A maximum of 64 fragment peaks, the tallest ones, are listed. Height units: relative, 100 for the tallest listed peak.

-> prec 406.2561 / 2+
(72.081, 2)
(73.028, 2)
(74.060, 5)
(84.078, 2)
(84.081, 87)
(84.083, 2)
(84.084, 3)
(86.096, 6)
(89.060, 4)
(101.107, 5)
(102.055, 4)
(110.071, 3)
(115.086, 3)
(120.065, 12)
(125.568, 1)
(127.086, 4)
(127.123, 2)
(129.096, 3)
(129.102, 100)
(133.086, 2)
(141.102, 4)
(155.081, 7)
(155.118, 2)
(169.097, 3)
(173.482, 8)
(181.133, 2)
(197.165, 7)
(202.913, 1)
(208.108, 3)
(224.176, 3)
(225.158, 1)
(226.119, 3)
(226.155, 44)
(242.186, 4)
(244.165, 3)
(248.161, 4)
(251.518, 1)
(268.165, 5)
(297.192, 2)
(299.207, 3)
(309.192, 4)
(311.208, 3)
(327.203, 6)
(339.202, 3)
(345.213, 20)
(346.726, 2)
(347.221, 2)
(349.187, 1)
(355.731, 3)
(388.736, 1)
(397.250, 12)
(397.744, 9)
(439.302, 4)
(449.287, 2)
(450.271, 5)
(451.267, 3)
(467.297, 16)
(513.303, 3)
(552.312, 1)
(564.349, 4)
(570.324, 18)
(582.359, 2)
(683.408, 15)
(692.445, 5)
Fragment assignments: 74.06 is immonium T | 84.08 is immonium K-NH3 | 86.10 is immonium L/I | 101.11 is a1 | 102.06 is y1-H2O | 120.07 is y1 | 224.18 is b2-H2O | 225.16 is b2-NH3 | 226.12 is int GPA | 242.19 is b2 | 248.16 is y2 | 268.17 is int LGP | 297.19 is int APK | 299.21 is b3 | 327.20 is y3-H2O | 339.20 is int LGPA | 345.21 is y3 | 346.73 is b7++ | 397.25 is parent-H2O++ | 397.74 is parent-NH3++ | 439.30 is a5 | 449.29 is b5-H2O | 450.27 is b5-NH3 | 467.30 is b5 | 513.30 is y5 | 552.31 is y6-H2O | 564.35 is b6 | 570.32 is y6 | 683.41 is y7 | 692.45 is b7
Putative IDs: {"KLGPAPKT": "99%"}
Elemental formula: C37H66N10O10 | Calculated monoisotopic mass: 810.4963 Da | Precursor error: +1.6 ppm | Bonds covered: 6 of 7 | Protein's organism: Homo sapiens | Observed mass: 810.498 Da

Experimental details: The sample was sourced from Homo sapiens. The sample: run type: fraction series; strain: SK-N-MC expressing HLA-A*02:01; material: cells; health: Ewing sarcoma; treatment: interferon gamma; dose: 100 IU/mL; time: 24 h; extract: HLA class I peptides (bb7.2 immunoprecipitation); fraction: 9. Data were acquired on peptides that had not been treated with a protease. Instrument: Orbitrap Fusion (fragmentation by HCD).